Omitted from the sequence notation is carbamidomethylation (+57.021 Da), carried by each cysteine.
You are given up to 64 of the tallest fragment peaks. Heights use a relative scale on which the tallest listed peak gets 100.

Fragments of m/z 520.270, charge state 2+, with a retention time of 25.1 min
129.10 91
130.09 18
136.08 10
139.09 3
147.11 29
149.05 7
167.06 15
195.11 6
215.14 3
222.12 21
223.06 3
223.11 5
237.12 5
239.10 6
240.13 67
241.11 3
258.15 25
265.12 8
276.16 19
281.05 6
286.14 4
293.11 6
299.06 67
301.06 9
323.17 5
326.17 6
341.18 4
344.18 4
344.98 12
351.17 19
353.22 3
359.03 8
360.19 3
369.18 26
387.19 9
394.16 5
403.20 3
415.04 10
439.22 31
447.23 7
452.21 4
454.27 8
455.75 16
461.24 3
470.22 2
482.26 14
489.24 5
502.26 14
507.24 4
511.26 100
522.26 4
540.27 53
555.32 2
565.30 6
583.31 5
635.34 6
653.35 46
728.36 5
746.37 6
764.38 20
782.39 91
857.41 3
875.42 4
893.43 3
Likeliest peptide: EKELTYEK
Conf.: confident
Modifications: none
Molecular formula: C46H74N10O17
Calculated monoisotopic mass: 1038.5233 Da
Matched intensity: 73%
Organism: Homo sapiens
What each peak is:
147.11  y1 +K
276.16  y2 +E
439.22  y3 +Y
540.27  y4 +T
653.35  y5 +L
782.39  y6 +E
455.75  y7^2 +K
258.15  b2 +EK
387.19  b3 +E
764.38  b6 +LTY
893.43  b7 +E
129.10  y1-18
130.09  y1-17
522.26  y4-18
635.34  y5-18
447.23  y7-17^2
240.13  b2-18
369.18  b3-18
482.26  b4-18
583.31  b5-18
746.37  b6-18
875.42  b7-18
511.26  p-18^2
215.14  int. LT
237.12  int. TY-28
265.12  int. TY
293.11  int. YE
326.17  int. ELT-18
344.18  int. ELT
394.16  int. TYE
507.24  int. ELTY
136.08  imm. Y

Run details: The analysed material came from Homo sapiens. The peptide ions were fragmented by HCD.